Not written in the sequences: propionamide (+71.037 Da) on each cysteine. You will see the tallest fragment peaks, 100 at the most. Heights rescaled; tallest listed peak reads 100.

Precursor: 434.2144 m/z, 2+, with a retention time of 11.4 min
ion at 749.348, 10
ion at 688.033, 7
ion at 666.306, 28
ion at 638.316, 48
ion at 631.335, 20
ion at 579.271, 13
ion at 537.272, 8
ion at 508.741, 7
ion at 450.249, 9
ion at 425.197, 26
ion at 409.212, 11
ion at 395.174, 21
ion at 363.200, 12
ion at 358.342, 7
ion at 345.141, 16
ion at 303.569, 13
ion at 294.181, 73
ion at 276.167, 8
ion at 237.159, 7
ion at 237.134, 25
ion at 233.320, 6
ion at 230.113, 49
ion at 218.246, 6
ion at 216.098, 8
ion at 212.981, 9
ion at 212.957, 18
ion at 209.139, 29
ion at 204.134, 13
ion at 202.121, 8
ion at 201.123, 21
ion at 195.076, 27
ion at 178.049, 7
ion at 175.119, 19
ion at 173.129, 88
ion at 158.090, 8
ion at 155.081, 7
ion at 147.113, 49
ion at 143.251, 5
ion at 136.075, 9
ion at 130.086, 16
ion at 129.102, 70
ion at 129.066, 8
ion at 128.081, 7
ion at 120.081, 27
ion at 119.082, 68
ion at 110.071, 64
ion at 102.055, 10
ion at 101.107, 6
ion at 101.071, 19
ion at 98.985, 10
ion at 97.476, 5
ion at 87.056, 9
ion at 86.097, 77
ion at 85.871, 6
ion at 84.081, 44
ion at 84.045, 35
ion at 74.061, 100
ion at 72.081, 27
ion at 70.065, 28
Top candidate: TQTQDFK
Match confidence: 99%
Competing matches: -
Modified residues: none | Elemental formula: C37H58N10O14 | Mass error: +1.0 ppm | Protein match: Monocarboxylate transporter 12 (SLC16A12, E1BJJ0) | Protein's organism: Bos taurus | Precursor neutral mass: 866.414 Da
Annotation:
74.061: a1
84.045: Q-NH3 immonium
84.081: K-NH3 immonium
101.071: Q immonium
101.107: K immonium
120.081: F immonium
129.102: y1-H2O
130.086: y1-NH3
147.113: y1
202.121: a2
230.113: b2
294.181: y2
345.141: int(TQD)
409.212: y3
537.272: y4
638.316: y5
749.348: y6-NH3

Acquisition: Sampled organism(s): Bos taurus. Sample conditions: strain: German Holstein; material: kidney cortex and medulla; medium: total mixed ration, 15% crude protein. Digest: trypsin. Measured on Q Exactive HF.